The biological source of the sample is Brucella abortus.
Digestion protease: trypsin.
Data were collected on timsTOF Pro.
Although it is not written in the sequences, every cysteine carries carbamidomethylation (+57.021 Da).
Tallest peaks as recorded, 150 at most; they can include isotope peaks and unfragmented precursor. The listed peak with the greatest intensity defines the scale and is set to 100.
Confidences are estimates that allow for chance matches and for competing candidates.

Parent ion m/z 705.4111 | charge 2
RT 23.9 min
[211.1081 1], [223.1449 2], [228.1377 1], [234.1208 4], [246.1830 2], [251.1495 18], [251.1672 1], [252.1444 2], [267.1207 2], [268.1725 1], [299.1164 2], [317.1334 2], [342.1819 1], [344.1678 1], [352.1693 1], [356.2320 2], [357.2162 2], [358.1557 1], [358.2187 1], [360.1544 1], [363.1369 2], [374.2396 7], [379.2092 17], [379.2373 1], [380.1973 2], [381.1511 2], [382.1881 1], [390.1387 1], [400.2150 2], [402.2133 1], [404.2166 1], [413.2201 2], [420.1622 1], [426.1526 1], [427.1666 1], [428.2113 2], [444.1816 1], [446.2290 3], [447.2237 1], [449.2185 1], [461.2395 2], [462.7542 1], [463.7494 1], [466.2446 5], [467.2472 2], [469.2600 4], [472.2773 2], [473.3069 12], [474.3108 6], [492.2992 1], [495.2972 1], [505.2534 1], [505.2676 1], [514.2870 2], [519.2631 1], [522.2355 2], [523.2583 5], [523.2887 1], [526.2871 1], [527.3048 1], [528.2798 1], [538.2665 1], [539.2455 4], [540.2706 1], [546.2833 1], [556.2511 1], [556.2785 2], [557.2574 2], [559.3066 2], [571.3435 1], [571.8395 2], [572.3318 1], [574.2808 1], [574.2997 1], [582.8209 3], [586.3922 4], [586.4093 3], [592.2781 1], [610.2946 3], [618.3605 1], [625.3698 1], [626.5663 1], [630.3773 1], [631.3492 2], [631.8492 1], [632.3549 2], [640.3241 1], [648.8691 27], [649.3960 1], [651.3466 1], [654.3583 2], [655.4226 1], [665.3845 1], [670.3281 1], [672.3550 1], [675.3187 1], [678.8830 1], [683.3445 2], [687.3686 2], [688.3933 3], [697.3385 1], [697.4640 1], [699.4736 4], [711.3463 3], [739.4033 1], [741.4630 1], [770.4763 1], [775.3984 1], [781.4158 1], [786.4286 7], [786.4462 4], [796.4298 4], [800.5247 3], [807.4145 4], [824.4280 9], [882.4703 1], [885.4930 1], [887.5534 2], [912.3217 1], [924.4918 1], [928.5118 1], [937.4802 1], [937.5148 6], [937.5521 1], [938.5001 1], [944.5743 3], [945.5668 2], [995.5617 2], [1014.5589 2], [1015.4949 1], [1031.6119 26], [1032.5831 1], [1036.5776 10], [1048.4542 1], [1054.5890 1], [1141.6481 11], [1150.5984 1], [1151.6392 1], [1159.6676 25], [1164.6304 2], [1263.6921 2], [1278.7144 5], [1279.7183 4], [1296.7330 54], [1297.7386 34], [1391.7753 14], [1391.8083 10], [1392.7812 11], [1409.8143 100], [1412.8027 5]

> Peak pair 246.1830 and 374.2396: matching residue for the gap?
The residue mass of glutamine (Q) is 128.0586, which matches the gap of 128.0566.

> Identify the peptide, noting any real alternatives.
IHQSGSTLIVQVK
Probability: 0.99

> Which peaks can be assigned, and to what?
1409.8143: parent | 1296.7330: y12 | 1297.7386: y12 13C | 648.8691: y12^2 | 1031.6119: y10 | 1159.6676: y11 | 251.1495: b2 | 379.2092: b3 | 473.3069: y4 | 1141.6481: y11-18 | 1036.5776: b10 | 824.4280: b8 | 374.2396: y3 | 937.5148: b9 | 474.3108: y4 13C | 466.2446: b4 | 523.2583: b5 | 1278.7144: y12-18 | 807.4145: b8-17 | 1279.7183: y12-18 13C | 796.4298: a8 | 469.2600: b9^2 | 586.3922: y5 | 699.4736: y6 | 582.8209: b11^2 | 800.5247: y7 | 944.5743: y9 | 610.2946: b6 | 711.3463: b7 | 683.3445: a7 | 467.2472: b4 13C | 887.5534: y8 | 1164.6304: b11 | 357.2162: y3-17 | 356.2320: y3-18 | 246.1830: y2 | 1263.6921: b12 | 571.3435: y11-18^2 | 449.2185: b4-17 | 592.2781: b6-18 | 358.2187: y3-17 13C | 574.2997: b11-17^2 | 360.1544: internal-QSGS | 505.2534: b5-18

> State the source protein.
Outer membrane protein assembly factor BamA (bamA, Q57CY5), residues 92 to 104.